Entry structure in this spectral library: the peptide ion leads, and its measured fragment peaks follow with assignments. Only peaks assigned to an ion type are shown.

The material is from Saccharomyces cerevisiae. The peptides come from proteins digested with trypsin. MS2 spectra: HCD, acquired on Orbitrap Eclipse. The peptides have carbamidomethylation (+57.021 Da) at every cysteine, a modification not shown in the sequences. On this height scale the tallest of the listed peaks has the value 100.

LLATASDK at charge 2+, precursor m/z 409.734
155.081; 1 AT-H2O internal
157.132; 1 LA-CO internal
159.076; 1 AS internal
173.092; 4 AT internal
185.129; 1 LA internal
199.180; 66 a2
227.175; 20 b2
244.128; 3 y2-H2O
256.093; 2 ASD-H2O internal
262.139; 13 y2
274.104; 2 ASD internal
298.212; 2 b3
331.159; 6 y3-H2O
344.185; 2 y7-H2O 2+
349.171; 22 y3
375.150; 3 TASD internal
402.198; 3 y4-H2O
420.208; 18 y4
503.244; 4 y5-H2O
521.255; 24 y5
574.282; 15 y6-H2O
592.292; 100 y6
687.367; 3 y7-H2O
705.374; 31 y7
Probability: 99%